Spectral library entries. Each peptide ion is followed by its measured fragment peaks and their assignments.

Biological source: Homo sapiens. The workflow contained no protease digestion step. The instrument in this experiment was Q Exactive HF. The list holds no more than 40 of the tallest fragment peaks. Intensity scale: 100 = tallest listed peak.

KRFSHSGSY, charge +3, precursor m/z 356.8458
83.674;6.3
83.680;5.5
84.082;9.4 [imm(K-NH3)]
86.097;5.7
91.058;17.8
110.072;6.8 [imm(H)]
129.103;12.4
136.076;81.9 [imm(Y)]
165.055;21.4
182.082;21.3 [y1]
260.477;11.8
281.114;10.9
285.010;6.1
287.007;21.5
299.124;13.8
305.018;8.0
325.212;6.5
328.686;8.3 [b5(2+)]
351.208;10.0
359.029;11.6
375.080;14.0
391.707;8.0 [b7-H2O(2+)]
418.891;5.2
421.225;8.3
426.218;6.6
430.231;8.7
435.722;11.7
567.288;7.8
611.342;14.2
712.893;20.8
743.395;7.5 [b6]
765.379;11.6
783.390;12.2 [b7-NH3]
800.417;19.8 [b7]
842.433;19.4
852.414;17.5
857.493;16.7
869.434;35.1 [b8-H2O]
887.449;51.1 [b8]
1068.639;100.0
Confidence: 0.98

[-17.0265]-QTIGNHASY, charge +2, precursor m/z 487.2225
72.082;14.6
83.696;5.4
83.702;13.2
84.081;12.0
86.097;100.0 [imm(L/I)]
97.065;4.5
100.113;4.9
110.072;9.1 [imm(H)]
129.103;18.9
130.774;6.6
130.782;5.5
130.788;9.3
130.797;6.7
136.076;29.5 [imm(Y)]
139.124;16.1
165.055;16.0
182.081;29.3 [y1]
185.092;4.8 [a2]
185.166;9.5
208.904;9.8
209.104;5.0 [int. HA]
269.113;9.4 [y2]
280.166;5.1
291.120;6.2
309.130;4.9 [int. GNH]
329.090;4.6
380.168;12.2 [int. GNHA]
409.293;10.9
425.073;9.2
427.303;28.1
443.083;5.7
451.073;5.8
467.200;7.0
469.083;37.1
477.210;4.5 [y4]
488.878;13.1
503.212;6.0
634.293;11.8 [b6]
648.271;10.8 [y6]
792.363;5.2 [b8]
Confidence: 0.98

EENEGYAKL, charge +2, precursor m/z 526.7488
83.672;16.5
83.680;50.3
84.045;32.1 [imm(E-H2O)]
84.082;19.3 [imm(K-NH3)]
86.097;62.9 [imm(L/I)]
87.056;16.9 [imm(N)]
102.056;26.2 [a1]
120.081;39.8
129.103;100.0
130.752;52.1
130.763;17.4
132.102;37.7 [y1]
136.076;20.2 [imm(Y)]
189.087;18.0
200.140;29.6
209.093;14.7
210.390;16.0
213.087;18.0
217.082;19.1
226.082;15.1
231.098;26.0 [a2]
241.082;34.7 [b2-H2O]
244.093;21.1
259.093;19.4 [b2]
260.197;44.5 [y2]
331.235;41.9 [y3]
355.125;31.1 [b3-H2O]
447.210;13.6
494.297;16.7 [y4]
524.163;19.6
551.320;72.1 [y5]
633.346;14.5
720.379;17.9
758.384;23.2
794.403;33.6 [y7]
867.448;43.1
939.417;15.2
1051.539;49.4
1051.626;15.8
1053.513;42.3
Confidence: 0.99

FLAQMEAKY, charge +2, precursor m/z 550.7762
83.695;15.2
83.703;33.3
83.709;14.4
84.082;17.5 [imm(K-NH3)]
86.097;53.2 [imm(L/I)]
102.056;10.3 [imm(E)]
120.081;100.0 [imm(F)]
129.103;49.4
130.774;15.7
130.783;26.6
130.789;8.9
130.795;15.2
136.076;11.9 [imm(Y)]
143.118;11.1
166.087;15.2
187.144;7.2
200.103;6.3 [int. AQ]
200.140;12.1 [int. AK]
209.022;16.4
215.140;8.8
233.165;73.1 [a2]
237.124;16.7
261.161;21.7 [b2]
277.118;7.2
310.177;9.9 [y2]
332.129;8.6 [int. MEA]
381.215;9.9 [y3]
460.187;7.5 [int. AQME]
492.280;8.7
493.835;6.1
497.178;6.4
518.471;7.2
523.135;9.9
531.224;9.6
641.293;7.8 [y5]
658.677;7.3
670.062;7.3
683.588;7.6
712.857;7.5
840.396;54.0 [y7]
Confidence: 0.98

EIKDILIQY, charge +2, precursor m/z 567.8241
83.672;6.4
83.684;22.7
84.045;23.6 [imm(E-H2O)]
84.082;11.3 [imm(K-NH3)]
86.097;100.0 [imm(L/I)]
89.061;18.1
101.072;32.8 [imm(Q)]
110.072;6.5
120.081;6.5
129.103;21.3
130.742;9.6
130.753;18.9
130.762;8.0
130.767;10.0
133.086;17.1
136.076;24.0 [imm(Y)]
165.055;16.8
182.082;38.2 [y1]
199.181;6.5
215.140;11.4 [a2]
242.151;16.0 [int. IQ]
247.108;9.2
292.130;61.9 [y2-H2O]
293.114;51.5 [y2-NH3]
310.140;20.1 [y2]
342.203;10.3 [int. DIL]
466.303;8.6
468.248;18.0 [b4-H2O]
470.299;28.8 [int. IKDI]
486.258;8.2 [b4]
581.332;23.9 [b5-H2O]
583.383;32.9
599.342;16.0 [b5]
666.421;14.6
694.416;64.5 [b6-H2O]
711.441;6.3
712.426;55.4 [b6]
779.502;9.2
807.500;10.9 [b7-H2O]
825.513;21.6 [b7]
Confidence: 0.99